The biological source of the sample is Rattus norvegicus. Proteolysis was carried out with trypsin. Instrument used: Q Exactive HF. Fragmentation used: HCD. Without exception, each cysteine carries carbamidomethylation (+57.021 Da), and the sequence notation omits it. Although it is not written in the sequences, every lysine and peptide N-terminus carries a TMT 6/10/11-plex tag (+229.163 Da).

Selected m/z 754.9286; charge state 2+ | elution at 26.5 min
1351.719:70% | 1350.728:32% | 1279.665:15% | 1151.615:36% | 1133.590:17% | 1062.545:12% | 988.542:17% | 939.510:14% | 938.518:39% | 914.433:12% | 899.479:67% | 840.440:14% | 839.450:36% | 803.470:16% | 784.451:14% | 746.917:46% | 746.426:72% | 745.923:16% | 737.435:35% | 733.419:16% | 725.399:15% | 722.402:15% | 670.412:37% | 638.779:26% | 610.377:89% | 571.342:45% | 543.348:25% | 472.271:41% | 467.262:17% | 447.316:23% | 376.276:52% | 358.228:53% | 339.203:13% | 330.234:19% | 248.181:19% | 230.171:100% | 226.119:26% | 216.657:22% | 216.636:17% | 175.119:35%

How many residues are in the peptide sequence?
Its length is 9 residues.

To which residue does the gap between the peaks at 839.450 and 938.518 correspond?
Gap of 99.068 observed, consistent with residue mass 99.068 for valine (V).

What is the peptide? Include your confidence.
QNVVNDYAK (99%)

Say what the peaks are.
tag ion = 230.17; y3 = 610.38; precursor-NH3++ = 746.43; b6 = 899.48; b1 = 358.23; y1 = 376.28; b3 = 571.34; b2 = 472.27; y6 = 938.52; b4 = 670.41; y5 = 839.45; y8 = 1151.62; a3 = 543.35; y2 = 447.32; a1 = 330.23; b8 = 1133.59; precursor-H2O++ = 745.92; y4 = 725.40; b5 = 784.45; b7 = 1062.55

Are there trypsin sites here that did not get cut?
No site was missed.

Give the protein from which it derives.
Alpha-mannosidase (Man2b1, F7FG85), residues 466 to 474.

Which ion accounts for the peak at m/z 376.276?
For m/z 376.276, the assignment is y1: the last residue (K), charge 1+.

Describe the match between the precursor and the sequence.
+1.7 ppm, based on a calculated m/z of 754.9273.